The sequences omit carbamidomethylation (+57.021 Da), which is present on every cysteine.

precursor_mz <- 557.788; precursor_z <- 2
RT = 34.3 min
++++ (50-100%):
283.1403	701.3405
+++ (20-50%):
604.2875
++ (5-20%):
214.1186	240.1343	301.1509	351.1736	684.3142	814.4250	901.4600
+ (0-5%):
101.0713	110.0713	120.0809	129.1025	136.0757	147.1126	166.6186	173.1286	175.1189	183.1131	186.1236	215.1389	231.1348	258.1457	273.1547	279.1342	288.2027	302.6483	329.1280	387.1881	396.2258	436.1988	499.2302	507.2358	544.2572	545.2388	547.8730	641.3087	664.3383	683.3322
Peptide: (carb)-GLSLPPACTR
Confidence: 99%
Modified residues: carbamylation on the N-terminus | Theoretical neutral mass: 1113.5601 Da | Backbone bonds with an ion: 7 of 9
Fragment matches: 175.12: y1, 186.12: a2, 214.12: b2, 273.15: a3, 283.14: b3-H2O, 301.15: b3, 302.65: y5^2, 329.13: int(PAC), 351.17: y6^2, 396.23: b4-H2O, 436.20: y3, 507.24: y4, 604.29: y5, 683.33: y6-H2O, 684.31: y6-NH3, 701.34: y6, 814.43: y7, 901.46: y8

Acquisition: The sample material stems from Homo sapiens. Sample conditions: clinical group: histologically normal; time: adult; material: heart; extract: basic reversed-phase peptide fractionation; method: basic reversed-phase fractionation, LTQ Orbitrap Velos; fraction: 07. For digestion, trypsin was used. The fragments were produced by HCD.